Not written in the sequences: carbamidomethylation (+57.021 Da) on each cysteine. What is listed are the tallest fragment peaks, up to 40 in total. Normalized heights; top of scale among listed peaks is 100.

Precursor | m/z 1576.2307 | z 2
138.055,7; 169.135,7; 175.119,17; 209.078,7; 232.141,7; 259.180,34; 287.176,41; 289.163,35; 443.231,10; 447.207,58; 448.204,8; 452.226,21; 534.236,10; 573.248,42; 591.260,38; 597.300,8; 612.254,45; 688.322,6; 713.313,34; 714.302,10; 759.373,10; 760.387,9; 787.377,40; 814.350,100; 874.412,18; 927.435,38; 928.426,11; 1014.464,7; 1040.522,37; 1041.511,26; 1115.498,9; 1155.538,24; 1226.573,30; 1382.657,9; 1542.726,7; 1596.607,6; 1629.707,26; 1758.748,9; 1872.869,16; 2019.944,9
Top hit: (+26)-LFCSGPVSSATFLESCGVADLITTCYGGR
Confidence: fairly high, 90%
Modifications: an acetaldehyde adduct on the N-terminus
Explained intensity: 84%
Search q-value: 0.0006
Residues the ladder does not order: L1-F2, S9-L13, G17-V18
Interpreted peaks:
138.055,7 "none"; 169.135,7 "none"; 175.119,17 "y1"; 209.078,7 "none"; 232.141,7 "y2"; 259.180,34 "a2"; 287.176,41 "b2"; 289.163,35 "y3"; 443.231,10 "none"; 447.207,58 "b3"; 448.204,8 "none"; 452.226,21 "y4"; 534.236,10 "b4"; 573.248,42 "b5-H2O"; 591.260,38 "b5"; 597.300,8 "none"; 612.254,45 "y5"; 688.322,6 "b6"; 713.313,34 "y6"; 714.302,10 "none"; 759.373,10 "none"; 760.387,9 "none"; 787.377,40 "b7"; 814.350,100 "y7"; 874.412,18 "b8"; 927.435,38 "y8"; 928.426,11 "none"; 1014.464,7 "b10-H2O"; 1040.522,37 "y9"; 1041.511,26 "none"; 1115.498,9 "b11-H2O"; 1155.538,24 "y10"; 1226.573,30 "y11"; 1382.657,9 "y13"; 1542.726,7 "y14"; 1596.607,6 "none"; 1629.707,26 "y15"; 1758.748,9 "y16"; 1872.869,16 "none"; 2019.944,9 "none"

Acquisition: The specimen is from Homo sapiens. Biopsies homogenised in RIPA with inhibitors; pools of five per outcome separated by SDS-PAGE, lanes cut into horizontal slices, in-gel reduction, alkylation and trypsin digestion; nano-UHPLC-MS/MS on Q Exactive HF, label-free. Sample details: run type: fraction series; material: kidney cortex biopsy, pooled; fraction: gel slice 16. Protease for the digest: trypsin. The spectra were recorded on Q Exactive HF.